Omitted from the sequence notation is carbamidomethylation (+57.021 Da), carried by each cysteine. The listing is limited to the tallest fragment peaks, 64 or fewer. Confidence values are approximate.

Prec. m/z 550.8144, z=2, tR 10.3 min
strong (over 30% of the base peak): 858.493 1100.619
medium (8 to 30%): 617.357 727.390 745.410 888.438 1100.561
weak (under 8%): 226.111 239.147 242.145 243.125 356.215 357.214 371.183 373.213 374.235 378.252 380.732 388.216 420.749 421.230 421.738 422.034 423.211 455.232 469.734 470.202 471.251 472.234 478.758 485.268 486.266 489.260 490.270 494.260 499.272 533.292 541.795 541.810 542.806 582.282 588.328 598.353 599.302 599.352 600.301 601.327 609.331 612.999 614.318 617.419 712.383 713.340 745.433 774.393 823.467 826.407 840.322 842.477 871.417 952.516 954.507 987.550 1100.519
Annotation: 374.24 y3 +INK; 489.26 y4 +D; 617.36 y5 +K; 745.41 y6 +Q; 373.21 y6(2+); 858.49 y7 +I; 987.55 y8 +E; 356.22 b3 +LEI; 727.39 b6 +QKD; 420.75 b7(2+) +I; 954.51 b8 +N; 357.21 y3-NH3; 471.25 y4-H2O; 472.23 y4-NH3; 599.35 y5-H2O; 421.23 y7-NH3(2+); 485.27 y8-H2O(2+); 541.81 precursor-H2O(2+); 1100.62 precursor
Proposed sequence: LEIQKDINK
P(correct): 99%
PTMs: none
Elemental formula: C48H85N13O16
Backbone bonds with an ion: 8 of 8
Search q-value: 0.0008
Precursor neutral mass: 1099.614 Da
Order not fixed by the main ion series: none

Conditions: The protein sample was treated with trypsin for digestion.